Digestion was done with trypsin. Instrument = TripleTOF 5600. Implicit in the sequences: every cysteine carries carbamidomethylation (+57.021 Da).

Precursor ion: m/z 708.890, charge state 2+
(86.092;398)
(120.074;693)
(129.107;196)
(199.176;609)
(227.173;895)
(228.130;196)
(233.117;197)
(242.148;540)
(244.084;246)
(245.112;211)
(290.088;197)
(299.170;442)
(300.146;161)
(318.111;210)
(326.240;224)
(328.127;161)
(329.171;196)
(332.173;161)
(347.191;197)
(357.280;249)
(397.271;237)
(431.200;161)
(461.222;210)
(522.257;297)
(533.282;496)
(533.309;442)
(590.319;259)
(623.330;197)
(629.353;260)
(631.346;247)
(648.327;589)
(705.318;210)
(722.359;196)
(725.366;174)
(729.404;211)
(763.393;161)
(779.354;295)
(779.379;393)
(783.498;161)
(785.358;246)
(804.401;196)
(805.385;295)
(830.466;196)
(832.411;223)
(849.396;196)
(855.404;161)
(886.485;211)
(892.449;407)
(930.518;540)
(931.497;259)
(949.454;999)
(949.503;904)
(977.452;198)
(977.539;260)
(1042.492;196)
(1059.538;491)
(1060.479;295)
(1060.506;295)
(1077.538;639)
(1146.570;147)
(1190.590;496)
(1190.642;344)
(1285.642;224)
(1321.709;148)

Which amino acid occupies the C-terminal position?
K (lysine).

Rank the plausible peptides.
LLLQGLMDSVEAK (0.99)

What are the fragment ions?
199.18,a2
227.17,b2
299.17,internal-LQG
347.19,y3
533.28,y5
648.33,y6
779.35,y7
892.45,y8
949.45,y9
1060.51,y10-NH3
1077.54,y10
1190.59,y11

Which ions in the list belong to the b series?
b2.